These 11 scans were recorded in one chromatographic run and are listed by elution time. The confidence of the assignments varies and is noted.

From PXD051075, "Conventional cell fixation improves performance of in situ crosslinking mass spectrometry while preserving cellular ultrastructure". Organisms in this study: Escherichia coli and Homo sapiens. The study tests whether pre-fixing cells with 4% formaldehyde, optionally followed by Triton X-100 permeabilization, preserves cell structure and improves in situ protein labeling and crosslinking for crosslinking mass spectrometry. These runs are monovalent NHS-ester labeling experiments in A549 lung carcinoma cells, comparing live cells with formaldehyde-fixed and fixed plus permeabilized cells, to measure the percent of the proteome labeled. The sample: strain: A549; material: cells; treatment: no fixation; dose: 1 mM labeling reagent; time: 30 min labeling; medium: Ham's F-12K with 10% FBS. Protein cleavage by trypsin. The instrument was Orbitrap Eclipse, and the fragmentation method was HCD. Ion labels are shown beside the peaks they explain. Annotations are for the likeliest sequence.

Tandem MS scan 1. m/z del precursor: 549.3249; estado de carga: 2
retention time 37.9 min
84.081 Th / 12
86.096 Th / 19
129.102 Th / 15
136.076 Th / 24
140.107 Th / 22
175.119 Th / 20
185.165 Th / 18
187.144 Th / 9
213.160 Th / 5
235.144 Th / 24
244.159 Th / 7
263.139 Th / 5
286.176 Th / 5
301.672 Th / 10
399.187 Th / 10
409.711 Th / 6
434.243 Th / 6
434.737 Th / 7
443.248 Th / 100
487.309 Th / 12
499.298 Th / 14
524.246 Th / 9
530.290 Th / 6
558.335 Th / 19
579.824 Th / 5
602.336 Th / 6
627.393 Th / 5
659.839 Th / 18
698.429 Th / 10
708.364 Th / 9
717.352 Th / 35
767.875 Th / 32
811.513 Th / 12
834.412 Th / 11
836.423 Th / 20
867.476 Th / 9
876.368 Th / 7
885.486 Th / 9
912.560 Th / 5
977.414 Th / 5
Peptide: no reliable match
Precursor neutral mass: 1096.635 Da

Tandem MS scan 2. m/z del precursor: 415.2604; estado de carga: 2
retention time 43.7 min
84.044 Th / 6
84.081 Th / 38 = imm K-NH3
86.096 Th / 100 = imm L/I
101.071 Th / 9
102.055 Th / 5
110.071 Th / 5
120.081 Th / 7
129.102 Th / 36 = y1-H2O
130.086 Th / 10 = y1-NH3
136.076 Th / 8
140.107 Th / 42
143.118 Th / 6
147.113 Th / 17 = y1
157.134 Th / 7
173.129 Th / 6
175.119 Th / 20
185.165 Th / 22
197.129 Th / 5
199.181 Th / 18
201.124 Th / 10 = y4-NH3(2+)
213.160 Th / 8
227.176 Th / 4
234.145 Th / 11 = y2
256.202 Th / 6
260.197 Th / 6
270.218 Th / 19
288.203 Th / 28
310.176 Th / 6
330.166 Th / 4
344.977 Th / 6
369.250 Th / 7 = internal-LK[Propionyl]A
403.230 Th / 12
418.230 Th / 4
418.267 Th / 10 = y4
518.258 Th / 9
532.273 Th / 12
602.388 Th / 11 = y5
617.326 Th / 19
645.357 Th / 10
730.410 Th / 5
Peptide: GGLK[Propionyl]ALSK, probability 0.90
Formula: C37H68N10O11 | From protein: Ras GTPase-activating-like protein IQGAP1 (IQGAP1, P46940) | Position in protein: 956-963 | Precursor neutral mass: 828.506 Da

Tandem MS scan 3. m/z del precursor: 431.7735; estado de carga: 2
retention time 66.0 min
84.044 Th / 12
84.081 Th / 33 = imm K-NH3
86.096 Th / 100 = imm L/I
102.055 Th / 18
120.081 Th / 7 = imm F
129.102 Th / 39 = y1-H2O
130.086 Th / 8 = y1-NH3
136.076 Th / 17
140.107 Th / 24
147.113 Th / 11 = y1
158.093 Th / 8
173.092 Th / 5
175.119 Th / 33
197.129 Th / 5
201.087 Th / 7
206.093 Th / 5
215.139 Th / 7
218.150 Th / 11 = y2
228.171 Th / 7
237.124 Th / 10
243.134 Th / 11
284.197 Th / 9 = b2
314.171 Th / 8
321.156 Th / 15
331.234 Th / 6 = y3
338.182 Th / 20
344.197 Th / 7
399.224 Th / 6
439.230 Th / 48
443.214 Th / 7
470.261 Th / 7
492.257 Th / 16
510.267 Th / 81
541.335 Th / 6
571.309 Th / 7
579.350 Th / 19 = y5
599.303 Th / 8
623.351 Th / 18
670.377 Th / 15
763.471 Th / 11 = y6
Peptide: VK[Propionyl]FTLAK, probability 0.75
Precursor neutral mass: 861.532 Da

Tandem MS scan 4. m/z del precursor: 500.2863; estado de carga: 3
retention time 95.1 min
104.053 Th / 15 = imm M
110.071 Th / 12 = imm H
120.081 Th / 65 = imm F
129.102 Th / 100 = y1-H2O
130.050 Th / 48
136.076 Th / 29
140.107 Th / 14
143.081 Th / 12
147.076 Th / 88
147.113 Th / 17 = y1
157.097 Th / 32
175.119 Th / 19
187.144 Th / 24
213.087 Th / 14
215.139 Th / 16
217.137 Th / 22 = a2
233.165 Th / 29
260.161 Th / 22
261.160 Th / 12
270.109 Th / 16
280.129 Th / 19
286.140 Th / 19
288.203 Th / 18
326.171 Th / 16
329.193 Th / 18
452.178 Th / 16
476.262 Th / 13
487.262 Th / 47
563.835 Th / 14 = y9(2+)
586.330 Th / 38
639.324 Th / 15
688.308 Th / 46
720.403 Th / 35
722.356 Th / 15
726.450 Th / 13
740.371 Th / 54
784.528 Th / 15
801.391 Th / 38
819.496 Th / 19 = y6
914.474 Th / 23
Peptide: MIQHAVFK[Propionyl]ELVK, probability 0.35
Precursor neutral mass: 1497.837 Da

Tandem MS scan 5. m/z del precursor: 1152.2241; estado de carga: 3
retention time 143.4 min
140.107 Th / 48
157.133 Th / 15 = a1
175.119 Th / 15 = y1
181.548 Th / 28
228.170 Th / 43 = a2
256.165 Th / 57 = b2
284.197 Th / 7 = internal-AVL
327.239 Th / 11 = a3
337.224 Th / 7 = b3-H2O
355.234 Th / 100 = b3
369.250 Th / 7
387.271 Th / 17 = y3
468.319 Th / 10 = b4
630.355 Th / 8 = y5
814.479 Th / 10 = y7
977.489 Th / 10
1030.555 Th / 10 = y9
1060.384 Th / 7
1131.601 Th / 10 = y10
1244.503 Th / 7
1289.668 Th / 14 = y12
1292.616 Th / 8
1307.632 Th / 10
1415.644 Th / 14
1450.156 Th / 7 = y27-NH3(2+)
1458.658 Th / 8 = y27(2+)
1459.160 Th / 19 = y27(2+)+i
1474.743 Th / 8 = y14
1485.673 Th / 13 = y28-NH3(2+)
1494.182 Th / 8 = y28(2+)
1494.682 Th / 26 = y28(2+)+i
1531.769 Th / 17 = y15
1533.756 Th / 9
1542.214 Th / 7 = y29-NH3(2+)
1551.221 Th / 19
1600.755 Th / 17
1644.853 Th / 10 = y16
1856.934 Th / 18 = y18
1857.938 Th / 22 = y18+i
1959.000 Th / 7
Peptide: K[Propionyl]AVLASMDNENMHTPDIGGQGTTSEAIQDVIR, probability 0.40
Precursor neutral mass: 3453.650 Da

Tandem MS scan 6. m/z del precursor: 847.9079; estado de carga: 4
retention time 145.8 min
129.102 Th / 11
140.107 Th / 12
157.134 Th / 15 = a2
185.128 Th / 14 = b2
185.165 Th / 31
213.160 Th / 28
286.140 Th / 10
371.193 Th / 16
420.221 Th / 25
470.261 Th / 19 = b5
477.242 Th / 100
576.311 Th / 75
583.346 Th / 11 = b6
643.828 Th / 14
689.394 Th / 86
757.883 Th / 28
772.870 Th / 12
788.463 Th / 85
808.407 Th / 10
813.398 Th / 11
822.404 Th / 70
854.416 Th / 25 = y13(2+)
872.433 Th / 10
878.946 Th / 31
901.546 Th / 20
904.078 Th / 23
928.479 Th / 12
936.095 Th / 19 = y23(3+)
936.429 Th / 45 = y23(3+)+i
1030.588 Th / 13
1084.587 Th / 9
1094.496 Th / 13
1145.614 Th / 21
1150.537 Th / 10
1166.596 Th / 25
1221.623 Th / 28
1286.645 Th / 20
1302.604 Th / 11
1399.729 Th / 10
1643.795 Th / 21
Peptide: AIVDALPPPC[Carbamidomethyl]ESAC[Carbamidomethyl]TVPTDVDKWFHHQK[Propionyl]N, probability 0.20; alternatively AIVDALPPPC[Carbamidomethyl]ESAC[Carbamidomethyl]TVPTDVDK[Propionyl]WFHHQKN, probability 0.15
Too few site-determining ions to place the modification firmly.
Precursor neutral mass: 3387.602 Da

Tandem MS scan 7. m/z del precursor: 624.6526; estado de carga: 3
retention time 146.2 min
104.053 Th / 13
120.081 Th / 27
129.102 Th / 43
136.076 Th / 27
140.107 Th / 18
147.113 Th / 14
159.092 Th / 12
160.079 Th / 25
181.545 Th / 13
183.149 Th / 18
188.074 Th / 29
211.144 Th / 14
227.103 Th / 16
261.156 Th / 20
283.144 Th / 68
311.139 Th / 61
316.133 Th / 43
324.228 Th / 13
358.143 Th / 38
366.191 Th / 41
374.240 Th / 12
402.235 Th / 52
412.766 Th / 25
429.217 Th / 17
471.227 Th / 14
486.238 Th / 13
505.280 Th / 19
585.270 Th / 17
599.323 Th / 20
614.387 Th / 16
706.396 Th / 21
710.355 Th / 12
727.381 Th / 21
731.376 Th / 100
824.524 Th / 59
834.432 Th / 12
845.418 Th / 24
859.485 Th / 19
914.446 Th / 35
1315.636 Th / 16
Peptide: unassigned
Precursor neutral mass: 1870.936 Da

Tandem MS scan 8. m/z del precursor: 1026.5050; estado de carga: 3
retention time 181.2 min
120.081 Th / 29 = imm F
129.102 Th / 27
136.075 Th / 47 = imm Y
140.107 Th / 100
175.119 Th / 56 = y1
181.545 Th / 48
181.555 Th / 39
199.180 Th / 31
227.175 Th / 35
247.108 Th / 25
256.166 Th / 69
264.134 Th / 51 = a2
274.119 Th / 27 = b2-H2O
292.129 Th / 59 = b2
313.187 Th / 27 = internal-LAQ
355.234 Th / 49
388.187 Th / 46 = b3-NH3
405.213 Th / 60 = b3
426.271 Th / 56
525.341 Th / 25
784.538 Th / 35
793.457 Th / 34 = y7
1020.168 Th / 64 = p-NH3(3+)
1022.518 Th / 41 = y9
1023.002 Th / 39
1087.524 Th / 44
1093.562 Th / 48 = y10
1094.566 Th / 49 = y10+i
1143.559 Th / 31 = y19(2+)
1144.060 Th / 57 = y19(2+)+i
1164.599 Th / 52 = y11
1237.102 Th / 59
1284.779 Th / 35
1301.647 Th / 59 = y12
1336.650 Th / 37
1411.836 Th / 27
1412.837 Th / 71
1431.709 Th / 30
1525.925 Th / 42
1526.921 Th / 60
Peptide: QYLAQWLEK[Propionyl]QDWEHAANDVSFATIR with an M+2 precursor, probability 0.25; alternatively QYLAQWLEK[Propionyl]Q[Deamidated]DWEHAANDVSFATIR with an M+1 precursor, probability 0.15
The 1 Da shift has two readings: isotope or deamidation.
Precursor neutral mass: 3076.493 Da (M+2 peak)

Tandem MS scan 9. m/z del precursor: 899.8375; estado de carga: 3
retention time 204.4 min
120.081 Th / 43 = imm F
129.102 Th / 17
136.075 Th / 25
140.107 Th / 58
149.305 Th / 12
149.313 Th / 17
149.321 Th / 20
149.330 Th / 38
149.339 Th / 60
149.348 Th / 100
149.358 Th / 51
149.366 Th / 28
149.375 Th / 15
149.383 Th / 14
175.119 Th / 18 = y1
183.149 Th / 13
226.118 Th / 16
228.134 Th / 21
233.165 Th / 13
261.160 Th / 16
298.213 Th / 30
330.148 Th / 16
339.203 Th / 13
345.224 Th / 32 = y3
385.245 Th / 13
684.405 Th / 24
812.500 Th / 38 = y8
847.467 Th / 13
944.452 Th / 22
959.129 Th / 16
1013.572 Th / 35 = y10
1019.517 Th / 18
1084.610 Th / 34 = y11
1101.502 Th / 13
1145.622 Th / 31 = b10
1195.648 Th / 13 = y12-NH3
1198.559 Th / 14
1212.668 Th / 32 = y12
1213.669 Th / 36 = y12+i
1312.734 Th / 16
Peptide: LK[Carboxymethyl]SIDNGIFVQLVQANSPASLVGLR, probability 0.35
Precursor neutral mass: 2696.491 Da

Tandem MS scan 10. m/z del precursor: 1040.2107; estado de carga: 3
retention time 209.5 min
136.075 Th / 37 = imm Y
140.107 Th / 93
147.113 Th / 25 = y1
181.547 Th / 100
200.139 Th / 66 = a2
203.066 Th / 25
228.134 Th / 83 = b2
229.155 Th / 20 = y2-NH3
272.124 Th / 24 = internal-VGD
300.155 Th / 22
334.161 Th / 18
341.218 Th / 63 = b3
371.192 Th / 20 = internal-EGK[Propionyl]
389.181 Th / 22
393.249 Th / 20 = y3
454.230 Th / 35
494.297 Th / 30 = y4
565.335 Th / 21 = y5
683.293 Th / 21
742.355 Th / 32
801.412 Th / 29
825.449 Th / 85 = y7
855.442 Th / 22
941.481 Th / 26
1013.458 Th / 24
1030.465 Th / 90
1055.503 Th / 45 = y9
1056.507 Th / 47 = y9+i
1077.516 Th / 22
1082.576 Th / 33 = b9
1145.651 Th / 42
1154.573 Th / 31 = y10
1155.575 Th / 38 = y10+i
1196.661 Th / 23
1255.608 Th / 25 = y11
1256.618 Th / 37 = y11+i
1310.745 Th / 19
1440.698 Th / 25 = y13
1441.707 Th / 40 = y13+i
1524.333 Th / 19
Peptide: NIILEEGK[Propionyl]EILVGDVGQTVDDPYATFVK, probability 0.40
Precursor neutral mass: 3117.610 Da

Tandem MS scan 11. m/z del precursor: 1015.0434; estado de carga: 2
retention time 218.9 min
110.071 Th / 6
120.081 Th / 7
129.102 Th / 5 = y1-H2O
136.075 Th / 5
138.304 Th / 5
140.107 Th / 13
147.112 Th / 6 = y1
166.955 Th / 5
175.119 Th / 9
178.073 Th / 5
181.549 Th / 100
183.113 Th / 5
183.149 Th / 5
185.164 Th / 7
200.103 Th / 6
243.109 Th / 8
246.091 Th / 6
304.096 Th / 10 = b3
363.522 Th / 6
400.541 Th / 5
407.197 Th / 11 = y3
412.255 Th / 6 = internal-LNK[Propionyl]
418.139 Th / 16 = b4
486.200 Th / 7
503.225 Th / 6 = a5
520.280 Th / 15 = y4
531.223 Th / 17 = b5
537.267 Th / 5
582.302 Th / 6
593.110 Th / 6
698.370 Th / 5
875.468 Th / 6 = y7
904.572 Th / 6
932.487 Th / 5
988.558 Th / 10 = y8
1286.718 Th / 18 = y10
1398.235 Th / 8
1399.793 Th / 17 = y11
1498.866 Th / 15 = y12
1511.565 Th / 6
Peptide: DGMNIVLNK[Propionyl]INQILMEK, probability 0.90
Formula: C88H153N23O27S2 | From protein: Integrator complex subunit 3 (INTS3, Q68E01) | Position in protein: 117-133 | Precursor neutral mass: 2028.072 Da